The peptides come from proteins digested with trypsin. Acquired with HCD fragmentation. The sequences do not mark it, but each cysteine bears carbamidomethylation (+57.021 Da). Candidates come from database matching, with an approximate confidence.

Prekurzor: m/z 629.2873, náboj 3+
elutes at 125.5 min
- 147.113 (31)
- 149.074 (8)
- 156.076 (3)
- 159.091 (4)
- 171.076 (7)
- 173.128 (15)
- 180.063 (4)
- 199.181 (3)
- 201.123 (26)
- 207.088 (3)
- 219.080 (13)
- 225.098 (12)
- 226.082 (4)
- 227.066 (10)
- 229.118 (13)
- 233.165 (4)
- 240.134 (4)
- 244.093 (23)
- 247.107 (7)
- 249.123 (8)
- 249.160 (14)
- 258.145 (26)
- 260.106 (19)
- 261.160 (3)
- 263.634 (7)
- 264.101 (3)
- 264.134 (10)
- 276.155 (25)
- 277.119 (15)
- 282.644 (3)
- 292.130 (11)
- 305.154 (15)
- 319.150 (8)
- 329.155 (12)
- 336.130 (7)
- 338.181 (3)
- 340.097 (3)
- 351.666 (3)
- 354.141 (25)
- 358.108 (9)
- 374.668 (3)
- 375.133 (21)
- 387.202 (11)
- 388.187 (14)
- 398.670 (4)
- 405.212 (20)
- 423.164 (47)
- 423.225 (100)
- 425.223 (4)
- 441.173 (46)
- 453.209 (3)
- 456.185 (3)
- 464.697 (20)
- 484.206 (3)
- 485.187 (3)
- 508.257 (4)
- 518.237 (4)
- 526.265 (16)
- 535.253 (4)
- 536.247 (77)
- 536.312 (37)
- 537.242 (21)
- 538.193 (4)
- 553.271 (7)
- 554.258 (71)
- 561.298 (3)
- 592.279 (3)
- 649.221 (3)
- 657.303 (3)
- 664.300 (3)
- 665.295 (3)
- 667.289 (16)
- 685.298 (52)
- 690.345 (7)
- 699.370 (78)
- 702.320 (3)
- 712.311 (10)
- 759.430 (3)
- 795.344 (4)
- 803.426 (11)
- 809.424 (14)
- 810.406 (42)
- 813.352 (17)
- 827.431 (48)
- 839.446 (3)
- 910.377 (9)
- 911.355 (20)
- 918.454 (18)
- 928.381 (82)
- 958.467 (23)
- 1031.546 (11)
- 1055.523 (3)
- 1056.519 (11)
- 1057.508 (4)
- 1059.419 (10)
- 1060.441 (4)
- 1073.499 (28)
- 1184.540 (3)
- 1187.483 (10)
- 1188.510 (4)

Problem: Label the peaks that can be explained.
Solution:
y1: 147.113
int(SI-28): 173.128
int(SI): 201.123
int(HS-18): 207.088
int(HS): 225.098
int(IF-28): 233.165
int(QD): 244.093
int(FE-28): 249.123
y2-18: 258.145
int(MQ): 260.106
int(IF): 261.160
int(QY-28): 264.134
y2: 276.155
int(FE): 277.119
int(QY): 292.130
b3-18: 336.130
int(HSI): 338.181
b3: 354.141
int(MQD): 375.133
b7-17^2: 398.670
y3-18: 405.212
b4-18: 423.164
y3: 423.225
b4: 441.173
int(DHSI): 453.209
b8-17^2: 456.185
b8^2: 464.697
a5: 526.265
b5-18: 536.247
y4: 536.312
int(DMQY): 538.193
b5: 554.258
y9-18^2: 592.279
a6: 657.303
b6-18: 667.289
b6: 685.298
y5: 699.370
b7-18: 795.344
y6-18: 809.424
y6-17: 810.406
b7: 813.352
y6: 827.431
b8-18: 910.377
b8-17: 911.355
b8: 928.381
y7: 958.467
b9: 1059.419
y8: 1073.499
y9-17: 1184.540
b10: 1187.483

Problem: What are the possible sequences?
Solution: TDHSIMQDMQYIFEK [99%]

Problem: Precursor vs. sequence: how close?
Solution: The error is +0.8 ppm, given a calculated m/z of 629.2868.

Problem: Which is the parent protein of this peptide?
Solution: Biosynthetic arginine decarboxylase (speA, A0A1Z3NCA5, Bdellovibrio bacteriovorus), residues 368 to 382.

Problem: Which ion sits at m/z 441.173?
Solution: m/z 441.173: b4, the first 4 residues (TDHS), charge 1+.